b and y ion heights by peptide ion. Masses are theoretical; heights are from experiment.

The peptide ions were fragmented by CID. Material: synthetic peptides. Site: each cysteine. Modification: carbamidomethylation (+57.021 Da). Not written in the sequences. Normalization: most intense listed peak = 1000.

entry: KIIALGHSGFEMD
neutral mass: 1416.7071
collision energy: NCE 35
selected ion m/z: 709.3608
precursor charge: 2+
m/z (Th),rel. int.,Ion
642.8421,1000,b12++
879.3301,464,y8+
577.3218,423,b11++
1063.4513,316,y10+
539.3915,278,b5+
1176.5354,276,y11+
992.4142,263,y9+
1153.6365,234,b11+
733.4719,182,b7+
1024.5939,161,b10+
1289.6195,136,y12+
685.2498,121,y6+
426.3075,110,b4+
596.4130,110,b6+
820.5040,108,b8+
355.2704,96,b3+
822.3087,89,y7+
877.5254,86,b9+
598.2177,71,y5+
645.3134,59,y12++
265.0853,58,y2+
541.1963,54,y4+
588.7713,51,y11++
512.8005,46,b10++
242.1863,36,b2+
394.1279,18,y3+
532.2293,16,y10++
440.1687,11,y8++
367.2396,9,b7++
439.2664,8,b9++
1284.6769,3,b12+

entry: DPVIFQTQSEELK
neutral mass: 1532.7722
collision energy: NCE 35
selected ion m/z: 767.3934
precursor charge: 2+
m/z (Th),rel. int.,Ion
1109.5474,1000,y9+
1222.6313,287,y10+
312.1554,286,b3+
962.4789,275,y8+
834.4203,271,y7+
425.2395,232,b4+
572.3079,157,b5+
605.3141,137,y5+
700.3665,116,b6+
733.3727,111,y6+
801.4141,74,b7+
709.8799,66,y12++
929.4727,65,b8+
1274.5900,45,b11+
1387.6740,44,b12+
518.2820,44,y4+
1016.5048,44,b9+
1145.5474,31,b10+
389.2395,30,y3+
661.3535,25,y11++
555.2773,23,y9++
260.1969,21,y2+
1321.6998,20,y11+
611.8193,18,y10++
481.7431,4,y8++

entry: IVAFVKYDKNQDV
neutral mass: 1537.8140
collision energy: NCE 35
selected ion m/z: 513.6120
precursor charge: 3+
m/z (Th),rel. int.,Ion
663.8381,1000,y11++
213.1598,56,b2+
628.3195,37,y10++
713.3723,35,y12++
554.7853,17,y9++
711.3748,15,b12++
505.2511,9,y8++
284.1969,7,b3+
441.2036,5,y7++
881.4000,4,y7+
718.3366,4,y6+
475.2147,4,y4+
431.2653,3,b4+
329.7180,2,b6++
603.3097,2,y5+
653.8613,2,b11++
530.3337,2,b5+
411.2496,1,b7++
233.1132,1,y2+
658.4286,1,b6+
1009.4949,1,y8+
821.4920,1,b7+
361.1718,1,y3+
302.1585,1,y5++
1108.5634,1,y9+
532.8106,1,b9++
936.5189,1,b8+

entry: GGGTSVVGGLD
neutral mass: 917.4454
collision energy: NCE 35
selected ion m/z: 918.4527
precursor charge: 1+
m/z (Th),rel. int.,Ion
785.4152,1000,b10+
460.2402,384,y5+
558.2882,333,b7+
672.3311,150,b9+
646.3406,119,y7+
559.3086,100,y6+
804.4098,97,y9+
615.3097,93,b8+
459.2198,92,b6+
747.3883,30,y8+
361.1718,18,y4+
273.1194,16,b4+
861.4312,8,y10+
360.1514,8,b5+
304.1503,6,y3+

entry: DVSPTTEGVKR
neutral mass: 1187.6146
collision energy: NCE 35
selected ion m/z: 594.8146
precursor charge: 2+
m/z (Th),rel. int.,Ion
487.7669,1000,y9++
444.2509,858,y8++
537.3011,454,y10++
887.4945,328,y8+
459.3038,130,y4+
974.5266,128,y9+
689.3940,116,y6+
790.4418,77,y7+
395.7245,50,y7++
215.1026,44,b2+
302.1347,40,b3+
303.2139,31,y2+
588.3464,15,y5+
886.4153,14,b9+
175.1190,13,y1+
730.3254,13,b7+
345.2007,13,y6++
402.2823,10,y3+
500.2351,4,b5+
787.3469,4,b8+
294.6768,4,y5++
399.1874,3,b4+
1014.5102,3,b10+
601.2828,2,b6+
507.7588,1,b10++
1073.5950,1,y10+

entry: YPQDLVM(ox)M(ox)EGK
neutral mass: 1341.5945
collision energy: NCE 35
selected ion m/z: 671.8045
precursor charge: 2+
m/z (Th),rel. int.,Ion
590.2728,1000,y10++
954.4271,293,y8+
627.2477,288,y5+
726.3161,226,y6+
839.4001,195,y7+
1082.4857,177,y9+
504.2089,154,b4+
716.3614,117,b6+
541.7465,109,y9++
617.2930,97,b5+
480.2122,87,y4+
1139.4747,82,b9+
261.1234,47,b2+
204.1343,43,y2+
863.3968,41,b7+
389.1819,39,b3+
1196.4962,27,b10+
1179.5385,21,y10+
333.1768,21,y3+
1010.4322,17,b8+
363.6617,10,y6++
420.2037,6,y7++
477.7172,4,y8++
314.1275,1,y5++

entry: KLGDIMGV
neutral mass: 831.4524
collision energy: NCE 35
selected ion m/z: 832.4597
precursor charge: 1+
m/z (Th),rel. int.,Ion
658.3593,1000,b6+
715.3807,796,b7+
527.3188,536,b5+
414.2347,415,b4+
704.3647,169,y7+
306.1482,54,y3+
299.2078,46,b3+
591.2807,33,y6+
534.2592,17,y5+
419.2323,15,y4+
242.1863,4,b2+

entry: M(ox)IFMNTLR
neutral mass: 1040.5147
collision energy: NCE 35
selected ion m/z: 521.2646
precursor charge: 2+
m/z (Th),rel. int.,Ion
781.4025,1000,y6+
261.1267,994,b2+
503.2936,488,y4+
391.2049,338,y6++
175.1190,129,y1+
288.2030,95,y2+
634.3341,70,y5+
867.4103,58,b7+
408.1952,49,b3+
894.4866,42,y7+
389.2507,31,y3+
539.2357,15,b4+
754.3262,10,b6+
317.6707,3,y5++

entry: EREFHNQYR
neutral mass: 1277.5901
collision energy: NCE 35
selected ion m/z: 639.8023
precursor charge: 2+
m/z (Th),rel. int.,Ion
575.2811,1000,y8++
580.2838,159,y4+
993.4537,134,y7+
717.3427,123,y5+
864.4111,112,y6+
1104.4857,98,b8+
552.7465,83,b8++
471.2148,72,b7++
562.2620,60,b4+
415.1936,57,b3+
286.1510,54,b2+
699.3209,48,b5+
813.3638,47,b6+
466.2408,43,y3+
941.4224,39,b7+
338.1823,26,y2+
359.1750,14,y5++
407.1855,13,b6++
1149.5548,12,y8+
350.1641,9,b5++

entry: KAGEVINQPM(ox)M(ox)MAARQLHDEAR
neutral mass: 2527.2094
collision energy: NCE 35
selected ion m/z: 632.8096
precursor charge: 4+
m/z (Th),rel. int.,Ion
844.8869,1000,y14++
563.5937,748,y14+++
616.2941,366,b11++
606.2799,350,y15+++
542.7764,314,b10++
840.4574,262,b8+
598.3559,261,b6+
596.9567,226,b16+++
722.8428,209,y12++
583.8049,191,y10++
485.2718,190,b5+
681.8143,159,b12++
681.9889,159,y17+++
420.7323,147,b8++
712.3988,138,b7+
649.3251,133,y11++
965.9377,126,y16++
715.0117,123,y18+++
375.1987,119,y3+
531.2428,117,y13+++
490.2256,112,y4+
246.1561,102,y2+
512.7678,100,y8++
796.3605,98,y13++
554.2704,95,b15+++
548.2863,93,y9++
752.8515,93,b14++
717.3329,90,b13++
740.3686,89,y6+
894.9313,78,b16++
680.3376,73,b18+++
1022.4797,67,y17++
482.2310,67,y12+++
644.2942,66,y16+++
718.6799,63,b19+++
469.2587,62,b9++
627.2845,60,y5+
868.4272,56,y7+
951.4733,53,b17++
386.2034,52,b4+
356.7030,48,b7++
433.2192,47,y11+++
342.1809,46,y8+++
314.1459,40,y5++
1136.5352,35,y19++
243.1396,34,b5++
370.6879,33,y6++
937.5101,24,b9+
389.5390,21,y10+++
247.4610,17,y6+++
1077.5162,15,b19++
257.1608,11,b3+
1024.5283,11,y8+
1095.5654,9,y9+
200.1394,7,b2+
1084.5455,6,b10+
290.1472,6,y7+++
1444.6783,4,y12+
1200.5645,2,y21++
1362.6215,2,b12+
1166.6025,2,y10+

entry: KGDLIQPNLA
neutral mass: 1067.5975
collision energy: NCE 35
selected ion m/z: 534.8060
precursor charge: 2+
m/z (Th),rel. int.,Ion
490.2822,1000,b9++
655.3774,546,y6+
414.2347,396,y4+
433.7402,134,b8++
866.4730,132,b8+
527.3188,90,b5+
542.2933,88,y5+
203.1390,18,y2+
979.5571,12,b9+
301.1506,9,b3+
752.4301,5,b7+
768.4614,4,y7+
317.1819,3,y3+
940.5098,2,y9+
186.1237,2,b2+
328.1923,1,b6++
883.4883,1,y8+
264.1630,1,b5++

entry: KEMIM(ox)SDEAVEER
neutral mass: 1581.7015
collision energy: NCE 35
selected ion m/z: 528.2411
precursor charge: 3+
m/z (Th),rel. int.,Ion
433.2041,1000,y3+
575.7596,783,b10++
502.2694,575,b4+
490.7068,525,b8++
603.3097,381,y5+
304.1616,303,y2+
649.3048,229,b5+
640.2809,216,b11++
1051.4435,158,b9+
426.1855,152,b7++
467.7093,138,y8++
175.1190,133,y1+
424.1932,125,y7++
980.4064,104,b8+
266.6399,101,y4++
302.1585,100,y5++
727.8105,100,y12++
704.8022,99,b12++
597.7690,99,y10++
736.3368,96,b6+
325.1560,79,b5++
851.3638,75,b7+
541.2269,73,y9++
389.1853,73,b3+
732.3522,72,y6+
366.6798,72,y6++
663.2892,71,y11++
258.1448,47,b2+
532.2725,47,y4+
195.0963,44,b3++
934.4113,43,y8+
368.6721,37,b6++
217.1057,28,y3++
847.3792,27,y7+
1150.5118,6,b10+
1194.5306,4,y10+
526.2253,2,b9++
1279.5544,2,b11+
152.5844,1,y2++